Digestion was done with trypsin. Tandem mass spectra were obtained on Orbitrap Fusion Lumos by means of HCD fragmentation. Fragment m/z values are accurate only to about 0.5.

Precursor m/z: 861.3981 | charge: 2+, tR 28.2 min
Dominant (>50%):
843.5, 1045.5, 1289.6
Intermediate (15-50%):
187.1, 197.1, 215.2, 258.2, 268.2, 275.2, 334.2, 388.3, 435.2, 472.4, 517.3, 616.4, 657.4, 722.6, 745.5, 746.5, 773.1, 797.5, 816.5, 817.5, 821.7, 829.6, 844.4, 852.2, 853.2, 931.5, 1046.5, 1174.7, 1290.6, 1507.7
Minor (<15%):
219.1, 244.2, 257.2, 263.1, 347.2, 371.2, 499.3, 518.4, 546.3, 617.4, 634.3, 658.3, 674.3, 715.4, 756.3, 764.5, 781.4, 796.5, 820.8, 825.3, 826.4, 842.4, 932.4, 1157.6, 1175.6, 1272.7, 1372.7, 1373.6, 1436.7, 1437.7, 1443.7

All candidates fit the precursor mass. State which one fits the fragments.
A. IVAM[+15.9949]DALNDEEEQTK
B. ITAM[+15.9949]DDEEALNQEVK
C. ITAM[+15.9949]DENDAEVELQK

Best fit: C

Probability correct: 99%
Assigned peaks: {"187.1": "a2", "197.1": "b2-H2O", "215.2": "b2", "257.2": "y2-H2O", "258.2": "a3 or y2-NH3", "268.2": "b3-H2O", "275.2": "y2", "388.3": "y3", "517.3": "y4", "518.4": "y4 isotope", "616.4": "y5", "617.4": "y5 isotope", "745.5": "y6", "816.5": "y7", "817.5": "y7 isotope", "931.5": "y8", "932.4": "y8 isotope", "1045.5": "y9", "1046.5": "y9 isotope", "1157.6": "y10-NH3", "1174.7": "y10", "1175.6": "y10 isotope", "1289.6": "y11", "1290.6": "y11 isotope", "1436.7": "y12", "1437.7": "y12 isotope", "1507.7": "y13"}